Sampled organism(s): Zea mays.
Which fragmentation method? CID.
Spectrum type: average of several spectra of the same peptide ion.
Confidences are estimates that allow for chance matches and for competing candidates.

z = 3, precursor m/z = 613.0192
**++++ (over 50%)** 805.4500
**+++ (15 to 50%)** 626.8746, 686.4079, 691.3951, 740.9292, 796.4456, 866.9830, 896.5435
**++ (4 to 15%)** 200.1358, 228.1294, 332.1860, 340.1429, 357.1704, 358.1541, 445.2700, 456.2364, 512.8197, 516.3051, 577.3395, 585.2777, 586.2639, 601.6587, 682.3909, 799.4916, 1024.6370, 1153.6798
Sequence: NIEVEVEKPLGLALGQK - very high
Chemical formula: C82H141N21O26
Residues the ladder does not order: N1-I2, G11-L12, G15-K17
Annotation:
805.45: y15++
896.54: y9
740.93: y14++
691.40: y13++
796.45: y15-H2O++
626.87: y12++
686.41: y7
357.17: b3
200.14: a2
516.31: y5
358.15: internal EVE
577.34: y11++
445.27: y4
682.39: y13-H2O++
228.13: b2
1024.64: y10
799.49: y8
332.19: y3
1153.68: y11
512.82: y10++
340.14: b3-NH3
585.28: b5
456.24: b4